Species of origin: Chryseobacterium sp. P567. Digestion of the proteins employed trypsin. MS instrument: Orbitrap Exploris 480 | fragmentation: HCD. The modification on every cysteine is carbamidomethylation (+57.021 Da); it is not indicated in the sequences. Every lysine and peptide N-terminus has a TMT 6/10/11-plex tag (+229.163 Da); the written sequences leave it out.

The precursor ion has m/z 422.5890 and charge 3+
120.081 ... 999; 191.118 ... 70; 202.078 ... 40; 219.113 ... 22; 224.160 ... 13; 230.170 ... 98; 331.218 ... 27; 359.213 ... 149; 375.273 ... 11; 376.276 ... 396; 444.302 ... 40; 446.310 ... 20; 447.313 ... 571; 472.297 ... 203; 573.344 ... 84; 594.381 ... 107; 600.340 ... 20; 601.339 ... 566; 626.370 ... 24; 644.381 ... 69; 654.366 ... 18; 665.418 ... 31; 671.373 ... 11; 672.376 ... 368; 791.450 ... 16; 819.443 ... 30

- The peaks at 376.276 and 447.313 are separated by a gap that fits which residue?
  The distance between the peaks is 71.037, which fits the residue mass of alanine (A), 71.037.

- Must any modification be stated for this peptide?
  No modifications to list.

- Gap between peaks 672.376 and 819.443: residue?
  Gap of 147.067 observed, consistent with residue mass 147.068 for phenylalanine (F).

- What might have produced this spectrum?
  ELEAFAK
Confidence in the match: 99%
Alternatives: n/a

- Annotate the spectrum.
  y1 = 376.276, y2 = 447.313, y2^2+ = 224.160, y3 = 594.381, y4 = 665.418, b1 = 359.213, b2 = 472.297, b3 = 601.339, b4 = 672.376, b5 = 819.443, b4-H2O = 654.366, a1 = 331.218, a2 = 444.302, a3 = 573.344, a4 = 644.381, a5 = 791.450, internal AF-CO = 191.118, internal AF = 219.113, imm F = 120.081, intact tag = 230.170

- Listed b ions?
  b1, b2, b3, b4 and b5.